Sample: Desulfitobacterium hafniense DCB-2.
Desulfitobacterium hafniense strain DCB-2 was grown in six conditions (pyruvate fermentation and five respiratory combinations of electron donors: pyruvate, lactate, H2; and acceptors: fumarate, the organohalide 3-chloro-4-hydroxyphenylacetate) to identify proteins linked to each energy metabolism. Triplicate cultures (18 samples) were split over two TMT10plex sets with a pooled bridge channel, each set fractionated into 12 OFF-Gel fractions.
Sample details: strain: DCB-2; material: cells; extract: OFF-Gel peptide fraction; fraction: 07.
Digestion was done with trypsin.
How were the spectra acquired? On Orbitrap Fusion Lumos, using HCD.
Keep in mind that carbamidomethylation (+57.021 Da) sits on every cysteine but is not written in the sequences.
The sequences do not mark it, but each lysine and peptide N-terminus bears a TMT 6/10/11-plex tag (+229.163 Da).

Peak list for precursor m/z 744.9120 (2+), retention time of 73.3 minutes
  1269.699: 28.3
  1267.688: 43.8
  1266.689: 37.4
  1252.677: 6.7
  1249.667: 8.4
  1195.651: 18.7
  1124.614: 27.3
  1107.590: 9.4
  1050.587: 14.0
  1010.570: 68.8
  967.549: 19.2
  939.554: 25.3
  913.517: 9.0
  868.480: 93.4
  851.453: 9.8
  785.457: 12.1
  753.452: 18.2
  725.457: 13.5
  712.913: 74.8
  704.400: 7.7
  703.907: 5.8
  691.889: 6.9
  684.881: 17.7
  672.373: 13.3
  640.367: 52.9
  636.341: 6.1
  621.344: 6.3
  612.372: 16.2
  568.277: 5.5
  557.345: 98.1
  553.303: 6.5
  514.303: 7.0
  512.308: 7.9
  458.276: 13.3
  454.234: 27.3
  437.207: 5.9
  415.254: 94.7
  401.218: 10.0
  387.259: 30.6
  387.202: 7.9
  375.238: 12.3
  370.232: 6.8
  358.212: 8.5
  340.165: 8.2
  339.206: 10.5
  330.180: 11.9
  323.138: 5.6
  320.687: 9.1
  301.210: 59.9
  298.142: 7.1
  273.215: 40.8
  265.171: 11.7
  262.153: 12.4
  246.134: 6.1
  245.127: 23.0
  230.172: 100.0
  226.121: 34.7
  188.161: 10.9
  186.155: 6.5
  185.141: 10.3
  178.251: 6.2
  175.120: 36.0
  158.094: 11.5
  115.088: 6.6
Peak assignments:
230.172  tag ion
557.345  y_5-CH4SO
415.254  b_2
868.480  b_6
712.913  prec-CH4SO²⁺
1010.570  y_9-CH4SO
301.210  b_1
640.367  b_4
273.215  a_1
175.120  y_1
387.259  a_2
454.234  int. PQID
1124.614  y_10-CH4SO
939.554  a_7
245.127  y_2-NH3
967.549  b_7
753.452  b_5
612.372  a_4
1050.587  b_8-CH4SO
725.457  a_5
458.276  y_4-CH4SO
672.373  y_6-CH4SO
262.153  y_2
375.238  y_3
785.457  y_7-CH4SO
158.094  y_1-NH3
339.206  int. PQI
851.453  b_6-NH3
913.517  y_8-CH4SO
358.212  y_3-NH3
340.165  int. NPQ
512.308  b_3
553.303  int. PQIDV
621.344  y_5
Leading candidate: ANPQIDVM[Oxidation]ISR - confident
Modified residues: oxidation on M8 | Mass error: +8.4 ppm | Protein match: Methyl-accepting chemotaxis sensory transducer (Dhaf_4636, B8FXN6) | Protein positions: 44-54 | Organism: Desulfitobacterium hafniense | Precursor neutral mass: 1487.809 Da | Order not shown by the fragments: none